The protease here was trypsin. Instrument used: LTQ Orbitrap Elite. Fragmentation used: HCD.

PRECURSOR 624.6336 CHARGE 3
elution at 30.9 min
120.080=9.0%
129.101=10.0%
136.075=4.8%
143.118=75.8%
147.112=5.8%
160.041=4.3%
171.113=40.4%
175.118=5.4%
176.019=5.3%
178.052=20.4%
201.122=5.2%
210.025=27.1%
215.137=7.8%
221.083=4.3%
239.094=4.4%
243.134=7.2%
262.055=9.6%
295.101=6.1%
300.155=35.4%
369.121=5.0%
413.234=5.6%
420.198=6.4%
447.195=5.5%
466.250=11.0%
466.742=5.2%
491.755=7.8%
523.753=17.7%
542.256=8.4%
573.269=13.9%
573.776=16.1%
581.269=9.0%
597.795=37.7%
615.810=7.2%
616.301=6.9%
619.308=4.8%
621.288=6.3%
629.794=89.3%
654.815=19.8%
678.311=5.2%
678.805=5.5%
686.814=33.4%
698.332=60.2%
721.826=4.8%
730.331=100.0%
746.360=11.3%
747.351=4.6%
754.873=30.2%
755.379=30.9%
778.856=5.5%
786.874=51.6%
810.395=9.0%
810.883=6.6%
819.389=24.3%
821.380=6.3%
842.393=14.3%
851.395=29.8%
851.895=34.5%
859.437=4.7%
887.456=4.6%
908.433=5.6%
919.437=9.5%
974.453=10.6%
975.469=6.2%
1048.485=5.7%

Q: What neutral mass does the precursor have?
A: That works out to 1870.879 Da: (m/z − 1.00728) × 3.

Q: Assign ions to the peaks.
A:
- y1 +R, 175.118
- y8++, 523.753
- y9++ +D, 581.269
- y10++ +P, 629.794
- y11++ +N, 686.814
- y12++ +S, 730.331
- y13++ +L, 786.874
- y14++ +E, 851.395
- b2 +GL, 171.113
- b3 +E, 300.155
- b4 +L, 413.234
- y8-CH4SO++, 491.755
- y10-CH4SO++, 597.795
- y11-CH4SO++, 654.815
- y12-CH4SO++, 698.332
- y13-CH4SO++, 754.873
- y14-H2O++, 842.393
- a2, 143.118
- int LS, 201.122
- int LE-CO, 215.137
- int LE, 243.134
- y13-CH4SO++ isotope, 755.379
- y14++ isotope, 851.895

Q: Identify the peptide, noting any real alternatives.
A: GLELSNPDDENIRPM(ox)R, probability 0.99